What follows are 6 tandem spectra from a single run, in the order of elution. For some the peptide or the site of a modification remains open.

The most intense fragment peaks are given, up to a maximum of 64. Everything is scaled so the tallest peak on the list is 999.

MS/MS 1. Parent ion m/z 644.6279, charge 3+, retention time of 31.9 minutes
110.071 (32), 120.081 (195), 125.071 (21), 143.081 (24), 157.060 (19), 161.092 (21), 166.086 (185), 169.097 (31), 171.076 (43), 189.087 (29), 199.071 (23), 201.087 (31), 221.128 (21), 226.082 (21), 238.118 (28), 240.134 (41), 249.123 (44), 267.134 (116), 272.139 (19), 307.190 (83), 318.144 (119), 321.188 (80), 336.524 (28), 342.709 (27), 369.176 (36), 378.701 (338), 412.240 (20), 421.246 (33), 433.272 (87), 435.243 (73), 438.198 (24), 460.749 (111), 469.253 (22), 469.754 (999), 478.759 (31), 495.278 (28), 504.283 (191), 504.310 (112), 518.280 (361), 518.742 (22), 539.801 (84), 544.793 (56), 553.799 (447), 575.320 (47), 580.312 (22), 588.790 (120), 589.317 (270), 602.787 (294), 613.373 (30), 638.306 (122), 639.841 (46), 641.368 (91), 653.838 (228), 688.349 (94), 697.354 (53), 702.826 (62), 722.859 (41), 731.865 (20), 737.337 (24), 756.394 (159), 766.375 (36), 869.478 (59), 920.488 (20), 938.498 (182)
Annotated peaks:
* 166.086 = y1 +F
* 267.134 = y2 +T
* 433.272 = b1 +(+304.21)-Q
* 504.310 = b2 +A
* 641.368 = b3 +H
* 321.188 = b3^2+
* 756.394 = b4 +D
* 378.701 = b4^2+
* 869.478 = b5 +L
* 435.243 = b5^2+
* 518.742 = b6^2+ +S(+79.97)
* 602.787 = b8^2+ +PA
* 638.306 = b9^2+ +A
* 702.826 = b10^2+ +E
* 249.123 = y2-18
* 938.498 = b6-98
* 469.754 = b6-98^2+
* 518.280 = b7-98^2+
* 553.799 = b8-98^2+
* 589.317 = b9-98^2+
* 653.838 = b10-98^2+
* 697.354 = b11-98^2+
* 737.337 = b11-18^2+
* 613.373 = a3
* 143.081 = internal AA
* 161.092 = internal ST-28
* 169.097 = internal PA
* 171.076 = internal ST-18
* 189.087 = internal ST
* 201.087 = internal AE
* 240.134 = internal PAA
* 369.176 = internal PAAE
* 110.071 = immonium H
* 120.081 = immonium F
First choice: (+304.21)-QAHDLS(+79.97)PAAESSSTF
Confidence: confident
Explained intensity: 77%; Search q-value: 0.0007; Species: Homo sapiens; Observed mass: 1930.862 Da

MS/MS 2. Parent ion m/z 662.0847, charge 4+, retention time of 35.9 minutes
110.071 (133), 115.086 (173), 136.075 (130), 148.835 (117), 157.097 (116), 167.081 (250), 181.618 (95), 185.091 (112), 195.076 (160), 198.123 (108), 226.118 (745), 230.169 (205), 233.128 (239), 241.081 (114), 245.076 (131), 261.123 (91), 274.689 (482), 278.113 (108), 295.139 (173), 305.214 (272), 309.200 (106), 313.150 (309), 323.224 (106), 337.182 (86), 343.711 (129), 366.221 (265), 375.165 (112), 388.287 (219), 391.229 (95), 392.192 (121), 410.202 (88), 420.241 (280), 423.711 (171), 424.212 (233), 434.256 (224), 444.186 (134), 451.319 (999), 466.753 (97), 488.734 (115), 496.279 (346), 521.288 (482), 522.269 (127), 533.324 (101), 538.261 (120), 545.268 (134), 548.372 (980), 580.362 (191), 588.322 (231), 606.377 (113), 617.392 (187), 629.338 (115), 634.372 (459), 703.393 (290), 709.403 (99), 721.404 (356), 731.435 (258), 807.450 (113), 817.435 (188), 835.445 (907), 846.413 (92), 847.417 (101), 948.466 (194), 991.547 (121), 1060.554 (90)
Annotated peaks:
* 451.319 = y1 +K(+304.21)
* 548.372 = y2 +P
* 274.689 = y2^2+
* 545.268 = y6^2+
* 420.241 = b1 +(+304.21)-D
* 521.288 = b2 +T
* 634.372 = b3 +L
* 721.404 = b4 +S
* 835.445 = b5 +N
* 1060.554 = b7 +PQ
* 617.392 = y3-98
* 309.200 = y3-98^2+
* 731.435 = y4-98
* 366.221 = y4-98^2+
* 991.547 = y6-98
* 496.279 = y6-98^2+
* 588.322 = y8-98^2+
* 703.393 = b4-18
* 817.435 = b5-18
* 606.377 = a3
* 807.450 = a5
* 157.097 = internal SP-28
* 167.081 = internal SP-18
* 185.091 = internal SP
* 198.123 = internal PQ-28
* 226.118 = internal PQ
* 233.128 = internal PY-28
* 261.123 = internal PY
* 278.113 = internal YN
* 295.139 = internal PQS-18
* 313.150 = internal PQS
* 375.165 = internal PYN
* 410.202 = internal PQSP
* 538.261 = internal PQSPQ
* 136.075 = immonium Y
* 305.214 = whole tag
First choice: (+304.21)-DTLSNPQSPQPSPYNS(+79.97)PK(+304.21)
Confidence: confident
Explained intensity: 73%; Species: Homo sapiens; Observed mass: 2644.310 Da

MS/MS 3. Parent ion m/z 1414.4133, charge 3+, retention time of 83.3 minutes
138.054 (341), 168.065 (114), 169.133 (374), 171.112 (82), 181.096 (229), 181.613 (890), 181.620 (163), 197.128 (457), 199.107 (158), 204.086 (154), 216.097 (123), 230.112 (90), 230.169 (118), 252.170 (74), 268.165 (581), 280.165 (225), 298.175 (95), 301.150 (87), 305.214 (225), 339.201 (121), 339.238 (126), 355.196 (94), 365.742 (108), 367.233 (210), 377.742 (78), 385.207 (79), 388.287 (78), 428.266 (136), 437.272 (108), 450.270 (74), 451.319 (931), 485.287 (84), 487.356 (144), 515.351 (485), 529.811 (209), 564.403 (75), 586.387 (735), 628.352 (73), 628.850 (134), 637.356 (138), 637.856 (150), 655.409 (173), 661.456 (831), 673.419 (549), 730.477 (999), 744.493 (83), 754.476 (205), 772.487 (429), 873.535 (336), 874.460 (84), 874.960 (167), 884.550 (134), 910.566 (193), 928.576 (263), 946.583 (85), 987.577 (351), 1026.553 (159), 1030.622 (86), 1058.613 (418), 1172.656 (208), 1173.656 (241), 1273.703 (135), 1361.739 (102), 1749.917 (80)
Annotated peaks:
* 451.319 = y1 +K(+304.21)
* 564.403 = y2 +I
* 661.456 = y3 +P
* 1026.553 = y6 +PTS(+79.97)
* 515.351 = b2 +(+304.21)-PL
* 586.387 = b3 +A
* 673.419 = b4 +S
* 772.487 = b5 +V
* 873.535 = b6 +T
* 987.577 = b7 +N
* 1058.613 = b8 +A
* 1172.656 = b9 +N
* 1273.703 = b10 +T
* 730.477 = y4-98
* 365.742 = y4-98^2+
* 928.576 = y6-98
* 655.409 = b4-18
* 754.476 = b5-18
* 487.356 = a2
* 744.493 = a5
* 1030.622 = a8
* 169.133 = internal PV-28
* 171.112 = internal VA
* 181.096 = internal TP-18
* 197.128 = internal PV
* 199.107 = internal TP
* 216.097 = internal TN
* 230.112 = internal TQ
* 268.165 = internal APV
* 280.165 = internal PTV-18
* 298.175 = internal PTV
* 301.150 = internal TQA
* 339.201 = internal AAPV
* 367.233 = internal PVAV
* 385.207 = internal PTVS
* 305.214 = whole tag
* 1173.656 = b9 iso1
First choice: (+304.21)-PLASVTNANTSSTQAAPVAVTTPTVSSGQATPTS(+79.97)PIK(+304.21)
Confidence: probable
Explained intensity: 73%; Species: Homo sapiens; Observed mass: 4240.218 Da

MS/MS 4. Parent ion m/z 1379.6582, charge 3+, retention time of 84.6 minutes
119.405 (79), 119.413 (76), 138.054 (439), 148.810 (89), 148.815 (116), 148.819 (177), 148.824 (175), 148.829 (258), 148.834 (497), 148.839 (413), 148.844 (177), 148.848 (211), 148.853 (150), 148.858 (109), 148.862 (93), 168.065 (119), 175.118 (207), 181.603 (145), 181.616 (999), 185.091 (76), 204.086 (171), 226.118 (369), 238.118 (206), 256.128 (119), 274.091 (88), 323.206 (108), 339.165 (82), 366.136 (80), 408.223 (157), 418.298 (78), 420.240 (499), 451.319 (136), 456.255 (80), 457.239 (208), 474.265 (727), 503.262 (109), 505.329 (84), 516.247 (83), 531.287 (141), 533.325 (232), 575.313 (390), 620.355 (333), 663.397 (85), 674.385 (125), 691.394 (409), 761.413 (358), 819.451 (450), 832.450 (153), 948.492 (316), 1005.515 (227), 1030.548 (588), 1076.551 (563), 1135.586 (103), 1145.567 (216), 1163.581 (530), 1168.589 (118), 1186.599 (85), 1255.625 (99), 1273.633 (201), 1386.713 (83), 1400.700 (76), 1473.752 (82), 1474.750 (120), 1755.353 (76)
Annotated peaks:
* 175.118 = y1 +R
* 474.265 = y4 +PTT
* 575.313 = y5 +T
* 674.385 = y6 +V
* 761.413 = y7 +S
* 832.450 = y8 +A
* 1030.548 = y10 +PT
* 420.240 = b1 +(+304.21)-D
* 533.325 = b2 +I
* 620.355 = b3 +S
* 691.394 = b4 +A
* 819.451 = b5 +Q
* 948.492 = b6 +E
* 1005.515 = b7 +G
* 1076.551 = b8 +A
* 1163.581 = b9 +S
* 456.255 = y4-18
* 457.239 = y4-17
* 1186.599 = y12-98
* 1273.633 = y13-98
* 1386.713 = y14-98
* 1473.752 = y15-98
* 1145.567 = b9-18
* 1400.700 = b12-18
* 505.329 = a2
* 663.397 = a4
* 1135.586 = a9
* 185.091 = internal SP
* 226.118 = internal PQ
* 238.118 = internal ASP-18
* 256.128 = internal ASP
* 516.247 = internal PASLM(+15.99)
* 1474.750 = y15-98 iso1
First choice: (+304.21)-DISAQEGASPASLM(+15.99)AMGTTSPQLSLSSS(+79.97)PTASVTPTTR isolated at M+1
Confidence: likely
Runners-up: (+304.21)-DISAQEGASPASLM(+15.99)AMGTTSPQLSLSS(+79.97)SPTASVTPTTR isolated at M+1 - unlikely
Species: Homo sapiens; Observed mass: 4135.953 Da (M+1 peak)

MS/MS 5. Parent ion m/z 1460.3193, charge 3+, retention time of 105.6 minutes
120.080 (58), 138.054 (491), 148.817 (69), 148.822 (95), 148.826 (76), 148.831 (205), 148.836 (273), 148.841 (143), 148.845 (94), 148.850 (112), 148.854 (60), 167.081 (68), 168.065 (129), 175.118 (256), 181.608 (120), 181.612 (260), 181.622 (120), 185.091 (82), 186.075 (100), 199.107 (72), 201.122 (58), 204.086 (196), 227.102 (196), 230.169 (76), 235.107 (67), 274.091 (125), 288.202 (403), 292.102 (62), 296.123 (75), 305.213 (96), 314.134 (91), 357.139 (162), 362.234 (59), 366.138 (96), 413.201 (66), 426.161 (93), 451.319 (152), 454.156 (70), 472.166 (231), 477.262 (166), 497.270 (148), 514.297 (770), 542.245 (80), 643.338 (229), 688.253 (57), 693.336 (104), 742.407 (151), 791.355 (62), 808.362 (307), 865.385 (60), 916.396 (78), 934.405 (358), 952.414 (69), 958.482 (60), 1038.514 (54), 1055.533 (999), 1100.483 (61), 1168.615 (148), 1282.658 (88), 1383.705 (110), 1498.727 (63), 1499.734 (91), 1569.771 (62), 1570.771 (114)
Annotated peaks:
* 175.118 = y1 +R
* 288.202 = y2 +L
* 514.297 = y4 +PE
* 643.338 = y5 +E
* 742.407 = y6 +V
* 958.482 = y8 +SE
* 1055.533 = y9 +P
* 1168.615 = y10 +L
* 1282.658 = y11 +N
* 1383.705 = y12 +T
* 1498.727 = y13 +D
* 1569.771 = y14 +A
* 362.234 = b1 +(+304.21)-G
* 477.262 = b2 +D
* 693.336 = b4 +SE
* 808.362 = b5 +D
* 865.385 = b6 +G
* 952.414 = b7 +S
* 497.270 = y4-17
* 1038.514 = y9-17
* 934.405 = b7-18
* 167.081 = internal SP-18
* 185.091 = internal SP
* 199.107 = internal EP-28
* 201.122 = internal SL
* 227.102 = internal EP
* 235.107 = internal FS
* 296.123 = internal PSE-18
* 314.134 = internal PSE
* 357.139 = internal DGSP
* 413.201 = internal PSEV
* 472.166 = internal PSGDD
* 542.245 = internal PSEVE
* 120.080 = immonium F
* 305.213 = whole tag
* 1499.734 = y13 iso1
* 1570.771 = y14 iso1
First choice: (+304.21)-GDSEDGSPSGTNAET(+79.97)PSGDDFSLSLADTNLPSEVEPELR isolated at M+2
Confidence: unlikely
Runners-up: (+304.21)-GDSEDGSPS(+79.97)GTNAETPSGDDFSLSLADTNLPSEVEPELR isolated at M+2 - unlikely; (+304.21)-GDSEDGS(+79.97)PSGTNAETPSGDDFSLSLADTNLPSEVEPELR isolated at M+2 - unlikely; (+304.21)-GDSEDGSPSGTNAETPS(+79.97)GDDFSLSLADTNLPSEVEPELR isolated at M+2 - unlikely
Observed mass: 4377.936 Da (M+2 peak)

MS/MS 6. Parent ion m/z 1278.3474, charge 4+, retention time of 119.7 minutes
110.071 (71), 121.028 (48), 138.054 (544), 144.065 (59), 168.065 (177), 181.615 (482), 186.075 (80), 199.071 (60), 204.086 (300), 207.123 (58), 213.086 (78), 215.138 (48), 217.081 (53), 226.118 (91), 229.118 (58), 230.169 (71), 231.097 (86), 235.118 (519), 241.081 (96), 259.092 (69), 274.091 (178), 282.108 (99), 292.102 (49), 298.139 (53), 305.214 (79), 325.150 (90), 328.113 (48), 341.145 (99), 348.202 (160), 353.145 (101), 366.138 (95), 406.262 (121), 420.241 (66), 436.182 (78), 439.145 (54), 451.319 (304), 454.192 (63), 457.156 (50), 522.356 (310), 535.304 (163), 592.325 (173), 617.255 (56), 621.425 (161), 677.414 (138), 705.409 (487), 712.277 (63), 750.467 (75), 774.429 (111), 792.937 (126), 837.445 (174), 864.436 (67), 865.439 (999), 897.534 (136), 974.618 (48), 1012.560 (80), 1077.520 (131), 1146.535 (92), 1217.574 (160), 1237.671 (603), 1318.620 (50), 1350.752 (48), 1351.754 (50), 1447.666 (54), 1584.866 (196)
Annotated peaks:
* 451.319 = y1 +K(+304.21)
* 522.356 = y2 +A
* 621.425 = y3 +V
* 750.467 = y4 +E
* 897.534 = y5 +F
* 1012.560 = y6 +D
* 1237.671 = y8 +PQ
* 1350.752 = y9 +L
* 1584.866 = y11 +PH
* 792.937 = y11^2+
* 406.262 = b1 +(+304.21)-T
* 535.304 = b2 +E
* 592.325 = b3 +G
* 705.409 = b4 +L
* 865.439 = b5 +C(+57.02)
* 1077.520 = b7 +PD
* 1146.535 = b8-98
* 1217.574 = b9-98
* 1318.620 = b10-98
* 1447.666 = b11-98
* 677.414 = a4
* 837.445 = a5
* 199.071 = internal DT-18
* 207.123 = internal PH-28
* 213.086 = internal PD
* 215.138 = internal LT
* 217.081 = internal DT
* 226.118 = internal PQ
* 229.118 = internal VE
* 231.097 = internal TE
* 235.118 = internal PH
* 241.081 = internal EE-18
* 259.092 = internal EE
* 341.145 = internal PQD
* 348.202 = internal IPH
* 617.255 = internal PQDFE
* 110.071 = immonium H
* 305.214 = whole tag
* 1351.754 = y9 iso1
First choice: (+304.21)-TEGLC(+57.02)PDS(+79.97)ATEEEDTVELTEFGM(+15.99)QN(+0.98)VEIPHLPQDFEVAK(+304.21)
Confidence: possible
Runners-up: (+304.21)-TEGLC(+57.02)PDS(+79.97)ATEEEDTVELTEFGM(+15.99)Q(+0.98)NVEIPHLPQDFEVAK(+304.21) - unlikely; (+304.21)-TEGLC(+57.02)PDS(+79.97)ATEEEDTVELTEFGM(+15.99)QNVEIPHLPQDFEVAK(+304.21) isolated at M+1 - unlikely
Species: Homo sapiens; Observed mass: 5109.360 Da

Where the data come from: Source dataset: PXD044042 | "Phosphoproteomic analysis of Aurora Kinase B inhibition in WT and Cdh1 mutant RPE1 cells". Sample species: Homo sapiens. Experimental condition: strain: RPE1; material: cells; tmt mix: wild type and Cdh1 mutant, barasertib and untreated. enzyme=trypsin. Note that the data were acquired on Orbitrap Eclipse with HCD fragmentation.